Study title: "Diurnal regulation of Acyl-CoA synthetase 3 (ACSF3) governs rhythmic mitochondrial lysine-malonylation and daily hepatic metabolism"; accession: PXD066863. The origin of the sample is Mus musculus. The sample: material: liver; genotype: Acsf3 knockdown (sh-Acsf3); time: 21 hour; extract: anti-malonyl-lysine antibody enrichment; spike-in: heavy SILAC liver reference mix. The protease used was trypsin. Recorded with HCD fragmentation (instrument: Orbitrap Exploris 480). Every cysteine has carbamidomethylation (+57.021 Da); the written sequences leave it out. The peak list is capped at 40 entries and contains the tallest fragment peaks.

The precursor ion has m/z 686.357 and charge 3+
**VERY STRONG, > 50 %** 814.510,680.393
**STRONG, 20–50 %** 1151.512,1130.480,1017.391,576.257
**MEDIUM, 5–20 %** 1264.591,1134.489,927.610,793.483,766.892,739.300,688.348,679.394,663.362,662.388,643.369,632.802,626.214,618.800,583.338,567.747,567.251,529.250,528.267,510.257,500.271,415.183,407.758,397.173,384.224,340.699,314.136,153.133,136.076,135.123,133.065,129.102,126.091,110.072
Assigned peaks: 110.07 = immonium H; 135.12 = y1-H2O; 136.08 = immonium Y; 153.13 = y1; 314.14 = PTD internal; 340.70 = y6^2+; 415.18 = PTDT internal; 528.27 = PTDTI internal; 567.25 = b10-H2O^2+; 567.75 = b10-NH3^2+; 576.26 = b10^2+; 583.34 = y5; 632.80 = b11^2+; 662.39 = y6-H2O; 663.36 = b5; 680.39 = y6; 793.48 = y7; 1134.49 = b10-NH3; 1151.51 = b10; 1264.59 = b11
Leading candidate: K(+6)DYLHGDNSDIIPTDTIK(+6)
Est. probability: 0.90
Other contenders: none close
Elemental formula: C77[13C]12H141N23O32
Theoretical neutral mass: 2056.0516 Da
Backbone bonds with an ion: 6 of 17
Species: Mus musculus
Observed mass: 2056.049 Da
Stretches of unproven order: K1-H5, G6-D10, T14-I17